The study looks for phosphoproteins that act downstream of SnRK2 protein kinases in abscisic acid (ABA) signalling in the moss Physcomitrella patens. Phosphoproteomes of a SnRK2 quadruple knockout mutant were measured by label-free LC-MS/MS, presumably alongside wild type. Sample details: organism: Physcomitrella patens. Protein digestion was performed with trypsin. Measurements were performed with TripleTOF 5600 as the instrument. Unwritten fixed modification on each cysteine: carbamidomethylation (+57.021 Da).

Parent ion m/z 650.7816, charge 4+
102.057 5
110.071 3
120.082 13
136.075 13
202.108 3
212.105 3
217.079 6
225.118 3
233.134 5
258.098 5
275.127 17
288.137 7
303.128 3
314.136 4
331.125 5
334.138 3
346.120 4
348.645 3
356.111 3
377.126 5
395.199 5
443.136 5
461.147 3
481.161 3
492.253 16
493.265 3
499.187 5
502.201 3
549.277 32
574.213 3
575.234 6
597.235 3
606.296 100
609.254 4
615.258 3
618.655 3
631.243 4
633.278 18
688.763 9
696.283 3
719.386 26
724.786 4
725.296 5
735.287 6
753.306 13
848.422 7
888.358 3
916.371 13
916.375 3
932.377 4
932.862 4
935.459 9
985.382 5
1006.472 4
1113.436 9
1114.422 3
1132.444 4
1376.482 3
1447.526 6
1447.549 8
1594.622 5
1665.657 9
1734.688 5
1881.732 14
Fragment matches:
395.199	y3
492.253	y4
549.277	y5
606.296	y6
719.386	y7
848.422	y8
935.459	y9
275.127	b2
609.254	b5
696.283	b6
348.645	b6(2+)
753.306	b7
916.371	b8
502.201	b9(2+)
1132.444	b10
631.243	b11(2+)
688.763	b12(2+)
1447.549	b13
1594.622	b14
1665.657	b15
1881.732	b17
314.136	b3-H2O
735.287	b7-H2O
985.382	b9-H2O
1114.422	b10-H2O
1734.688	b16-H2O
932.377	b17-H2O(2+)
932.862	b17-NH3(2+)
212.105	internal GGP
334.138	internal DAF
102.057	E immonium
110.071	H immonium
120.082	F immonium
136.075	Y immonium
Plausible peptides:
* HHGYNSGYSEEDAFASELGGPYGR (prob. 0.99)
PTMs: none | Molecular formula: C113H154N32O40 | Calculated mass: 2599.1000 Da | Bond coverage: 18 of 23 | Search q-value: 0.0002 | Observed mass: 2599.097 Da | Stretches of unproven order: G3-N5, Y22-R24